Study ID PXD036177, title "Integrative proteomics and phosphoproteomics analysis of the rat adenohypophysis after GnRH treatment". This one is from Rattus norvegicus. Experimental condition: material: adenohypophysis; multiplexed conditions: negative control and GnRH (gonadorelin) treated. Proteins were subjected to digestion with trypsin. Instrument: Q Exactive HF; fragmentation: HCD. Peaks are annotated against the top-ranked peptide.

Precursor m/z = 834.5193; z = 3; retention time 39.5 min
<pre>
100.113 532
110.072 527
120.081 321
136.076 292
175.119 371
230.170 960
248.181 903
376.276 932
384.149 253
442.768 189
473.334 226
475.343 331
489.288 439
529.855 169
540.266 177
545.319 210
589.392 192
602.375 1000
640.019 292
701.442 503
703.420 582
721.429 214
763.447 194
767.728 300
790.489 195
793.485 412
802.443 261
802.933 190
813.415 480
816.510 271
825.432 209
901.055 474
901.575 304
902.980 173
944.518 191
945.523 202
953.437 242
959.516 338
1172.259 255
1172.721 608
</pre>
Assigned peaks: 376.276 [y1], 475.343 [y2], 701.442 [y4], 529.855 [y5^2], 901.055 [b10^2], 230.170 [tag ion]
ID: [+229.1629]-AVK[+229.1629]DELLSEK[+229.1629]PEVK[+229.1629]
Estimated confidence: strong, 90%
Runners-up: -
Modifications: a TMT 6/10/11-plex tag on the N-terminus, a TMT 6/10/11-plex tag on K3, a TMT 6/10/11-plex tag on K10 and a TMT 6/10/11-plex tag on K14
Calculated mass: 2500.5288 Da
Mass error: +2.9 ppm
Intensity explained: 23%
Bond coverage: 4 of 13
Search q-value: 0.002
Precursor neutral mass: 2500.536 Da
Order not shown by the fragments: A1-E9, P11-E12